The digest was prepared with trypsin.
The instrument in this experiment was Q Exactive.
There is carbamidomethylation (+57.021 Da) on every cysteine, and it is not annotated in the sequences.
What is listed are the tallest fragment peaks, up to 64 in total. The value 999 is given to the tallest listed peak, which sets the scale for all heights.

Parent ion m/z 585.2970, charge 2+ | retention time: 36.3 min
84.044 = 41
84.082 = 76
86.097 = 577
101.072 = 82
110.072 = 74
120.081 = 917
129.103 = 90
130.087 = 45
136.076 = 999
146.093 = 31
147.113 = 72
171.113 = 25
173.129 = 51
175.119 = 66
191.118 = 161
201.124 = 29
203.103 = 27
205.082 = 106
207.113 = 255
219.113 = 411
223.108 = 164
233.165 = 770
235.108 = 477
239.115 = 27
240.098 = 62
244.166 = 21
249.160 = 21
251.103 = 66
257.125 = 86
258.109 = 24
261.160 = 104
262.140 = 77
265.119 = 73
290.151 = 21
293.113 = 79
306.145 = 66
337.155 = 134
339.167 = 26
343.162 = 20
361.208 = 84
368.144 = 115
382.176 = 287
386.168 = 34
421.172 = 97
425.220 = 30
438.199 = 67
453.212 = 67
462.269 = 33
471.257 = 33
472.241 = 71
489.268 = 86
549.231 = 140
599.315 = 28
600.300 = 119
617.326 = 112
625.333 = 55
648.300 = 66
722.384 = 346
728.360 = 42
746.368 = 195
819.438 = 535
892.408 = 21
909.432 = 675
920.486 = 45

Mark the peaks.
immonium E-18	84.044
immonium K-17	84.082
immonium L/I	86.097
immonium Q	101.072
immonium F	120.081
y1-18	129.103
y1-17	130.087
immonium Y	136.076
y1	147.113
a2	233.165
int(EQ-18)	240.098
int(QQ)	257.125
int(EQ)	258.109
b2	261.160
y2	262.140
int(YE-28)	265.119
int(YE)	293.113
int(QVD)	343.162
y3	361.208
int(EQQ)	386.168
int(YEQ)	421.172
y4-18	471.257
y4-17	472.241
y4	489.268
int(YEQQ)	549.231
y5-18	599.315
y5-17	600.300
y5	617.326
y6-18	728.360
y6	746.368
y7-17	892.408
y7	909.432

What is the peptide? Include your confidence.
FIYEQQVDK (confident, 99%)

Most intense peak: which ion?
m/z 136.076 represents immonium Y, namely the immonium ion of tyrosine.

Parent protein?
DNA-directed RNA polymerase subunit beta' (rpoC, A0AAE6M8H3, Treponema phagedenis), residues 1278 to 1286.

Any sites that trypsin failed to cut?
No site was missed.

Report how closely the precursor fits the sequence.
Error +2.6 ppm vs. calculated m/z 585.2955.